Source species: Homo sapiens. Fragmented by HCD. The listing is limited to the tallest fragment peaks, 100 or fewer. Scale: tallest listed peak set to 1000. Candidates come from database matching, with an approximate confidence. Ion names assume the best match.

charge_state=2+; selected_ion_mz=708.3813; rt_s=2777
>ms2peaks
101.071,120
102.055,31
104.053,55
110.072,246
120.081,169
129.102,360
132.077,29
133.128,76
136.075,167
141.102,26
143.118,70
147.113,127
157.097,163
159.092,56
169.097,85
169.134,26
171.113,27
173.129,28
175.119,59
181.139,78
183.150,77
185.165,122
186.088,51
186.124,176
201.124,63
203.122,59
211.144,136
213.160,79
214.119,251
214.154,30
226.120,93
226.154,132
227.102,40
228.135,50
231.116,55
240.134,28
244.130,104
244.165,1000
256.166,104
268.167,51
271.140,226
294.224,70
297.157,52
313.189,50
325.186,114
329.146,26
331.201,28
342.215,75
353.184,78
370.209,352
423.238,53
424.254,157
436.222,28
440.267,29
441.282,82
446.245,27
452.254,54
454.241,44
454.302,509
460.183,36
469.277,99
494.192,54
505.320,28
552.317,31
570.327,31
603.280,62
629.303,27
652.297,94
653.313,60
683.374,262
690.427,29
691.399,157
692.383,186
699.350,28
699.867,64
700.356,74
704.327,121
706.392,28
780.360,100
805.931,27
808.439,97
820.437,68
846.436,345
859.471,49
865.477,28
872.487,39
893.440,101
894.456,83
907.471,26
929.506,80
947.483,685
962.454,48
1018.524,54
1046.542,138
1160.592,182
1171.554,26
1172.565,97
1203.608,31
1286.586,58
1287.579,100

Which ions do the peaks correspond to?
y1 +K 147.113; y2 +P 244.165; y4 +PI 454.302; y7 +GGD 683.374; y8 +Y 846.436; y9 +T 947.483; y10 +V 1046.542; y11 +N 1160.592; b2 +VG 157.097; b3 +V 256.166; b4 +N 370.209; b5 +V 469.277; b6 +T 570.327; b10 962.454; y2-H2O 226.154; b4-NH3 353.184; b5-NH3 452.254; b6-H2O 552.317; a2 129.102; a4 342.215; a5 441.282; precursor-NH3(2+) 699.867; internal VT-CO 173.129; internal PI-CO 183.150; internal VN-CO 186.124; internal VT 201.124; internal PI 211.144; internal VN 214.119; internal GVN 271.140; internal VNV 313.189; Imm-Y 136.075

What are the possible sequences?
VGVNVTYGGDPIPK
Estimated probability: 99%
Next best: none found